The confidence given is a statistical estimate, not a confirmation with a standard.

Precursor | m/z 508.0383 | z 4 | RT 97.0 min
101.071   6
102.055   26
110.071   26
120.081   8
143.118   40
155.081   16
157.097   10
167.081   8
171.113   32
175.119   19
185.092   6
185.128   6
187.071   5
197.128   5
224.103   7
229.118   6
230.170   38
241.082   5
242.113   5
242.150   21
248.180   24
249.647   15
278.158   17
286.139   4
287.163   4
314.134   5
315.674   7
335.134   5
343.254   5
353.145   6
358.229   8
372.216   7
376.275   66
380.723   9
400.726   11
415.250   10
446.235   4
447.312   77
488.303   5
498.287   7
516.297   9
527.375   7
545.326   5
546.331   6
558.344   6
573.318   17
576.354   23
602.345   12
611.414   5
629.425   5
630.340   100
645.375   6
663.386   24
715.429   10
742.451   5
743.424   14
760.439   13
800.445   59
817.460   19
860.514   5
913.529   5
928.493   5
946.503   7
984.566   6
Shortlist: {"(tmt)-GAGTGGLGLAVEGPSEAK(tmt)": 0.99}
Mods: a TMT 6/10/11-plex tag on the N-terminus and a TMT 6/10/11-plex tag on K18
Elemental formula: C82[13C]8H151N21[15N]2O29
Precursor error: -0.8 ppm
Bonds covered: 16 of 17
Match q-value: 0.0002
Species: Mus musculus
Fragment ions: 102.055: immonium E | 143.118: internal GL-CO | 155.081: internal GP | 157.097: internal PS-CO | 167.081: internal PS-H2O | 171.113: internal GL | 185.092: internal PS | 185.128: internal LA | 187.071: internal EG | 224.103: internal GPS-H2O | 229.118: internal VE | 230.170: tag ion | 242.113: internal GPS | 242.150: internal GLA | 286.139: internal VEG | 314.134: internal PSE | 358.229: b2 | 376.275: y1 | 380.723: y5++ | 415.250: b3 | 447.312: y2 | 488.303: a4 | 498.287: b4-H2O | 516.297: b4 | 545.326: a5 | 558.344: y3-H2O | 573.318: b5 | 576.354: y3 | 602.345: a6 | 630.340: b6 | 645.375: y4-H2O | 663.386: y4 | 715.429: a7 | 743.424: b7 | 760.439: y5 | 800.445: b8 | 817.460: y6 | 913.529: b9 | 928.493: y7-H2O | 946.503: y7 | 984.566: b10

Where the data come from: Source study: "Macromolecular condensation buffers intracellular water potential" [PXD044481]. Material from Mus musculus was analysed. Experimental condition: material: primary lung fibroblasts; tmt channels: control, hypoosmotic, hyperosmotic, low temperature, high temperature (duplicates) mixed in one run. The peptides result from digestion with trypsin. MS2 spectra: HCD, acquired on Q Exactive.